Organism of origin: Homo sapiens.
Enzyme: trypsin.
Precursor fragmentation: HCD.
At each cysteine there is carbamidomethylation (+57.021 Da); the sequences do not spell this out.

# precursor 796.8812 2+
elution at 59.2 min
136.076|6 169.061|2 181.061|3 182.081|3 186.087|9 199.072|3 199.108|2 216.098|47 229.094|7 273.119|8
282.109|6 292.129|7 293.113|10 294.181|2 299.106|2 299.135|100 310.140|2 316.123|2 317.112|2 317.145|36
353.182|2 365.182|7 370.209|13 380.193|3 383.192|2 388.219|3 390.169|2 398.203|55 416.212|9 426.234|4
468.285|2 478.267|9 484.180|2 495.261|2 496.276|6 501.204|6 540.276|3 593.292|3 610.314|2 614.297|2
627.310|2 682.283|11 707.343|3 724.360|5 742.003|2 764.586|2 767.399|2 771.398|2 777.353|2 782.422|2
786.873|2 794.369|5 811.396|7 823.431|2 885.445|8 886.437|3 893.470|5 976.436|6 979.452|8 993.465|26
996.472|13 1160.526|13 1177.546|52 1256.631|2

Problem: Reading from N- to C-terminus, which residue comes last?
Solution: Y, that is, tyrosine.

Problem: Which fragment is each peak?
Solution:
182.081	y1 +Y
310.140	y2 +Q
682.283	y6
993.465	y9 +PTI
1177.546	y11 +PS
216.098	b2 +SQ
317.145	b3 +T
416.212	b4 +V
292.129	y2-H2O
293.113	y2-NH3
777.353	y7-H2O
976.436	y9-NH3
1160.526	y11-NH3
199.072	b2-NH3
299.135	b3-H2O
398.203	b4-H2O
495.261	b5-H2O
893.470	b9-H2O
388.219	a4
186.087	int GQ
199.108	int PT
229.094	int NN
273.119	int SGQ
316.123	int NNS
383.192	int PSPT
426.234	int QTVP
496.276	int PSPTI
540.276	int PTINN
627.310	int PTINNS
136.076	Y immonium

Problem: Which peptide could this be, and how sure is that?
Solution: SQTVPSPTINNSGQY (confidence 99%)

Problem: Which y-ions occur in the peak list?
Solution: y1, y2, y6, y9 and y11.

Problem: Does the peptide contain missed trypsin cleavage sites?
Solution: No.

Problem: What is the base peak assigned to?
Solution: The peak at m/z 299.135 is b3-H2O: the first 3 residues (SQT), charge 1+ after loss of water.